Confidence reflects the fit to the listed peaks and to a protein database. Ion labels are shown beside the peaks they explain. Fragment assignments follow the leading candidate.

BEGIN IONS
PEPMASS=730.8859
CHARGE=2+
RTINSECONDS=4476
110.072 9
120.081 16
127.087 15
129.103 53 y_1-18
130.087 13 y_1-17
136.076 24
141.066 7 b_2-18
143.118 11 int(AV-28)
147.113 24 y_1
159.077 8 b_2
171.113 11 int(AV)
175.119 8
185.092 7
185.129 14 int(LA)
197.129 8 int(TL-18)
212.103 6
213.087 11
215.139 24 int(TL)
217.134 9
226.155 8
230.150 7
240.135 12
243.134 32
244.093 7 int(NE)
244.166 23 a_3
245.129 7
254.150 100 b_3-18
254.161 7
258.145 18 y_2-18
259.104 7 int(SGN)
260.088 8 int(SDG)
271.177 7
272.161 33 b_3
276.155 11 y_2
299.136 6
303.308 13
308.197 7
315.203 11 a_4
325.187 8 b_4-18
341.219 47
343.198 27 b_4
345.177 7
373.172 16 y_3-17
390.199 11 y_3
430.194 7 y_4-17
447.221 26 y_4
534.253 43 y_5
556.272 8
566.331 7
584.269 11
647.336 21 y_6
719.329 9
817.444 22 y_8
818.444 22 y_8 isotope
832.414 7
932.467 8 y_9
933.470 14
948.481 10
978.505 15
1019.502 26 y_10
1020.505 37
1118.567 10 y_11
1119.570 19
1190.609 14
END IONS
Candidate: GTLAVSDGLLSGNEK
Reliability: 99%
PTMs: none | Molecular formula: C61H105N17O24 | Monoisotopic mass: 1459.7518 Da | Share of listed intensity explained: 61% | Bonds covered: 12 of 14 | Source protein: Keratin, type I cytoskeletal 19 (Krt19, P19001) | Location: 70-84 | Organism: Mus musculus | Neutral mass: 1459.757 Da | Specificity: one end was not made by the enzyme | Order taken from the database: G1-T2, G8-L9

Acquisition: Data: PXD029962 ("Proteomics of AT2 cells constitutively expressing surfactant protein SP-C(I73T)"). Source species: Mus musculus. Recorded for this sample: strain: C57BL/6J; material: isolated lung alveolar type 2 cells; genotype: wild type (WT/CreERT). Proteolysis was carried out with trypsin. Data were collected with HCD fragmentation on Q Exactive HF.